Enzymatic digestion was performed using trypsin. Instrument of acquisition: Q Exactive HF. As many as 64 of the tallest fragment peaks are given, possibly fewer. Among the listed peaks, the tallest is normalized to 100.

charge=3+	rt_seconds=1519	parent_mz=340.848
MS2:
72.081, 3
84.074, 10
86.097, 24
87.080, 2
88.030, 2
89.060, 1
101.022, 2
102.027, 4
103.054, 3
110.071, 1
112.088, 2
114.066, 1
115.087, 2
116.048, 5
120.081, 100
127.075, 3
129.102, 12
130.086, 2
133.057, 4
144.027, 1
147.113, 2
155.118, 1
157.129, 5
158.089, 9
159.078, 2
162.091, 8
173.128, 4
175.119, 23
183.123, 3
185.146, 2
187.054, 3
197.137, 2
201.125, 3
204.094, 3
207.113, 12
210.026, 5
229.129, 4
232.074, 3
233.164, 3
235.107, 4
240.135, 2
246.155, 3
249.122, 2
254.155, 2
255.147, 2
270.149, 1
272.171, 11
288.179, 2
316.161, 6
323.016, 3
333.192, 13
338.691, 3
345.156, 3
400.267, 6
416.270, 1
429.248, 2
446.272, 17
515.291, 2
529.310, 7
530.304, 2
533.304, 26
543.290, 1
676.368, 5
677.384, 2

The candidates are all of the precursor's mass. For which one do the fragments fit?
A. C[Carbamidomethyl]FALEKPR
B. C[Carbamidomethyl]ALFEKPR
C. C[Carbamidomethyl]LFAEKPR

B
Tally of matched b and y ions: 4 for A, 8 for B and 4 for C.

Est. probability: 0.99
Explained peaks:
86.097: immonium L/I
112.088: immonium R-NH3
120.081: immonium F
158.089: y1-NH3
175.119: y1
232.074: b2
255.147: y2-NH3
272.171: y2
338.691: y5++
345.156: b3
400.267: y3
529.310: y4
676.368: y5